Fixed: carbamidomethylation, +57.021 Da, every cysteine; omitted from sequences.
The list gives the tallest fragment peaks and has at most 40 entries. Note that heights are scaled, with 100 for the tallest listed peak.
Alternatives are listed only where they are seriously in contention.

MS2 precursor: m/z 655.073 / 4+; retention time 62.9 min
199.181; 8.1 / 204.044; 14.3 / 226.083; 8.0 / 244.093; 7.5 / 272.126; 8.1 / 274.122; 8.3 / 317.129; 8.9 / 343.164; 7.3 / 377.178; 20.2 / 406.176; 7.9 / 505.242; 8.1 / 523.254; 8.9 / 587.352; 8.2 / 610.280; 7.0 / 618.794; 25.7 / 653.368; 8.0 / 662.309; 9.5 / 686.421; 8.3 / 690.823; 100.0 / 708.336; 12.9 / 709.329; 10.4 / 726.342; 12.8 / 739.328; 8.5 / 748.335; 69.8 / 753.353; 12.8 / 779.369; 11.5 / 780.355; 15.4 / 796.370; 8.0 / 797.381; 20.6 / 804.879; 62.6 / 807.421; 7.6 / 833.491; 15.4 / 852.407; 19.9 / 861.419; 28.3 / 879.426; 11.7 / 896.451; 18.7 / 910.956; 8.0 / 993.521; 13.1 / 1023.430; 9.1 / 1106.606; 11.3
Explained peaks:
753.35 y(5)
377.18 y(5)^2
618.79 y(10)^2
662.31 y(11)^2
690.82 y(12)^2
748.34 y(13)^2
804.88 y(14)^2
861.42 y(15)^2
910.96 y(16)^2
244.09 b(2)
726.34 b(7)
797.38 b(8)
896.45 b(9)
1023.43 y(8)-17
610.28 y(10)-17^2
739.33 y(13)-18^2
796.37 y(14)-17^2
852.41 y(15)-18^2
226.08 b(2)-18
523.25 b(5)-18
708.34 b(7)-18
779.37 b(8)-18
780.36 b(8)-17
879.43 b(9)-17
Top candidate: ENPTVNAAVILDGSPVTADFRCDR
How sure: probable
Runners-up: none
Modified residues: only the fixed ones
Theoretical neutral mass: 2616.2602 Da
Matched intensity: 77%
Protein: Protease inhibitor (At2g38870, Q9ZV18)
Residues: 29-52

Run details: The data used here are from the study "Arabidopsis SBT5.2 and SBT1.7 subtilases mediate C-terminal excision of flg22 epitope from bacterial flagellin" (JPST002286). The study sought Arabidopsis apoplastic proteases that cleave bacterial flagellin at the C-terminus of the flg22 epitope. Proteins secreted into submerged culture medium were separated by native two-dimensional electrophoresis, active gel pieces were found with a fluorescence-quenching substrate and identified by in-gel digestion proteomics. Flagellin digests made with medium from wild-type and subtilase mutant plants were compared, and the leaf apoplast proteome was compared with the submerged culture medium proteome. Experimental condition: organism: Arabidopsis thaliana; strain: Columbia; material: submerged culture medium; genotype: wild type; medium: B5 liquid medium with 1% sucrose; extract: Lys-C/trypsin digest. The peptides result from digestion with trypsin. Fragmentation was carried out by HCD, with Q Exactive as the instrument.